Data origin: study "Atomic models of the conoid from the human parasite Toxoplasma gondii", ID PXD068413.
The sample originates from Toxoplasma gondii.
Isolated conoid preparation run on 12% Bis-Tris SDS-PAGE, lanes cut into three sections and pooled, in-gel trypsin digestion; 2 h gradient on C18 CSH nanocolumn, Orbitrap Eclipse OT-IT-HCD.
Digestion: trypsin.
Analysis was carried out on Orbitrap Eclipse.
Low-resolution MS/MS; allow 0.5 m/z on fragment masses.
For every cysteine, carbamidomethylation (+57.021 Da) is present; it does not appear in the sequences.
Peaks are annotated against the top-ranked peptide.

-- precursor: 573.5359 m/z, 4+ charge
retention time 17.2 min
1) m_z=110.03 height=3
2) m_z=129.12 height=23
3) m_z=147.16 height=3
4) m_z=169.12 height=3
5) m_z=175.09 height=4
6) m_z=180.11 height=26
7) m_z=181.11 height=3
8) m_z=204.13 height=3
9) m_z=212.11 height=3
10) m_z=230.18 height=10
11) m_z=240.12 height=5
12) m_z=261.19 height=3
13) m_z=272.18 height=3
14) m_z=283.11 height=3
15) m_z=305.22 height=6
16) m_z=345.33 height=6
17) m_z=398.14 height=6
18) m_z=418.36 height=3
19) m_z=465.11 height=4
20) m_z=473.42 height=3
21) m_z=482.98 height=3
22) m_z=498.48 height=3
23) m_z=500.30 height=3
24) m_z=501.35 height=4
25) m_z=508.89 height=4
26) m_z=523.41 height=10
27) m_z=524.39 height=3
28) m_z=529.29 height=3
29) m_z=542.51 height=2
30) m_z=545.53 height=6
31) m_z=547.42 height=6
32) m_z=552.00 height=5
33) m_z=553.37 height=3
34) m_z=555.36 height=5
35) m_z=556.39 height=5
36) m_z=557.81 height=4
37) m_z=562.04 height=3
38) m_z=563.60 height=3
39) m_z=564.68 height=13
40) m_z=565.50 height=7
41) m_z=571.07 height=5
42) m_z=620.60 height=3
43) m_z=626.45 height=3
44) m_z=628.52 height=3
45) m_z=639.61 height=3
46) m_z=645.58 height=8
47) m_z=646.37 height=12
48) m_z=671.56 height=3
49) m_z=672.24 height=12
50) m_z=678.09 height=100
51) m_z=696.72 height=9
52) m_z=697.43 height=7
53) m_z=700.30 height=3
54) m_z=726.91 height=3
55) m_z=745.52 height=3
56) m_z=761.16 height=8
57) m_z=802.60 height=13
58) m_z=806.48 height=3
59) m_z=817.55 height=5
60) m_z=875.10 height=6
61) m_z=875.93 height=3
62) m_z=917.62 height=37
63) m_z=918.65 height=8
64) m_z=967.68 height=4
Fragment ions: 175.09 = y1 +R, 628.52 = y10++, 696.72 = y11++ +H, 817.55 = y13++ +IK, 875.10 = y14++ +D, 678.09 = y17+++ +PGQ, 261.19 = b2 +LM(+15.99), 110.03 = immonium H
Sequence: LM(+15.99)PGQDIKHDRHEEEVVSR [0.99]
Modified residues: oxidation on M2; Error: +0.9 ppm; Cleavages seen: 6 of 18; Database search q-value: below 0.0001; Species: Toxoplasma gondii; Precursor neutral mass: 2290.114 Da; Order taken from the database: L1-M2, P3-Q5, I7-K8, D10-S18